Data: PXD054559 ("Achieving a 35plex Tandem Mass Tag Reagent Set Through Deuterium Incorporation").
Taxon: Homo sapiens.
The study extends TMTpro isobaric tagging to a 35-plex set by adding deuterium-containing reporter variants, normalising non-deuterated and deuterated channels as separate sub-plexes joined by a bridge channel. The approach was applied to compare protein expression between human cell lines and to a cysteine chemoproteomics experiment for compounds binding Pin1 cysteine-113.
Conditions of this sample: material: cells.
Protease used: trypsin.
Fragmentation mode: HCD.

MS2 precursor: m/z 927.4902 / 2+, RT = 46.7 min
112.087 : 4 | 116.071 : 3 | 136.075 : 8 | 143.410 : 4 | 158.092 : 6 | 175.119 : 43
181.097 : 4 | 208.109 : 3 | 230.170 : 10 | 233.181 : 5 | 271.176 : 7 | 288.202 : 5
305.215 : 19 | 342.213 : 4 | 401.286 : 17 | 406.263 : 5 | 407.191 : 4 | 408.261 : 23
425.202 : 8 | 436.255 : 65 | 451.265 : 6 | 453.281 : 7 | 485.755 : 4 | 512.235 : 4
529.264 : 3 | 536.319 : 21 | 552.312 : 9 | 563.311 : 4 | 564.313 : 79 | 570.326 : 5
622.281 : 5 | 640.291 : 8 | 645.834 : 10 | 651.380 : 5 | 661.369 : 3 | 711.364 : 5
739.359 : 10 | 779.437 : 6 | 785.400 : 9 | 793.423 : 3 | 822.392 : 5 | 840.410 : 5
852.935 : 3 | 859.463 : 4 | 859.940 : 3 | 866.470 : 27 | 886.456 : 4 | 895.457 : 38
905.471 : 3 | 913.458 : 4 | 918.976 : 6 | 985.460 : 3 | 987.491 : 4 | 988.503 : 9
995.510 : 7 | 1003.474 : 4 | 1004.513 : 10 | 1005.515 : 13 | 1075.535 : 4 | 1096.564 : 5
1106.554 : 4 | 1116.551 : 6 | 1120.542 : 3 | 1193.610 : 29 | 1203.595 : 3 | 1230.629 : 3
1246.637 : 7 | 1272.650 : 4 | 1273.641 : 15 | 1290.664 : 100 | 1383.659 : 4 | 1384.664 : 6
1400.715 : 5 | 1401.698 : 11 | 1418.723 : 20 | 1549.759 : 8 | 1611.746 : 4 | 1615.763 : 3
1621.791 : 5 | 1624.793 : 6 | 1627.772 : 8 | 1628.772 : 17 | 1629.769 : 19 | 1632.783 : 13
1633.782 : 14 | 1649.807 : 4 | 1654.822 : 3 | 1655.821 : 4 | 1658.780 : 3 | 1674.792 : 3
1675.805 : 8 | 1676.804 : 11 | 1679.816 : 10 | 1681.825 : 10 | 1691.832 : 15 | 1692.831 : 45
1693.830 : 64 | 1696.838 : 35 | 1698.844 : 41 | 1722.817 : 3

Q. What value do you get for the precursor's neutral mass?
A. 1852.966 Da, i.e. (m/z − 1.00728) × 2.

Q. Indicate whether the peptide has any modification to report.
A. Reportable modification: yes; a TMTpro tag on the N-terminus.

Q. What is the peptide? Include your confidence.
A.
#1 (tmtpro)-MQPPTESQVTYLR (high)

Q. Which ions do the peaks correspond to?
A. 112.087 Imm-R-NH3 | 136.075 Imm-Y | 158.092 y1-NH3 | 175.119 y1 | 271.176 y2-NH3 | 288.202 y2 | 305.215 whole tag | 408.261 a1 | 425.202 int(PPTE) | 436.255 b1 | 451.265 y3 | 512.235 int(PPTES) | 536.319 a2 | 552.312 y4 | 564.313 b2 | 640.291 int(PPTESQ) | 645.834 y11++ | 651.380 y5 | 661.369 b3 | 779.437 y6 | 859.463 b5 | 866.470 y7 | 918.976 parent-NH3++ | 988.503 b6 | 995.510 y8 | 1075.535 b7 | 1096.564 y9 | 1193.610 y10 | 1203.595 b8 | 1272.650 y11-H2O | 1273.641 y11-NH3 | 1290.664 y11 | 1400.715 y12-H2O | 1401.698 y12-NH3 | 1418.723 y12 | 1549.759 b11-NH3

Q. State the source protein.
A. Probable ATP-dependent RNA helicase DHX37 (DHX37, Q8IY37), residues 914 to 926.

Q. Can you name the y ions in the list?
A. y1, y2, y3, y4, y5, y6, y7, y8, y9, y10, y11 and y12.

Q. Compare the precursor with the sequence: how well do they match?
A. That is an error of -1.0 ppm, since the calculated m/z is 927.4912.

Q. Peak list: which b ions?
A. b1, b2, b3, b5, b6, b7 and b8.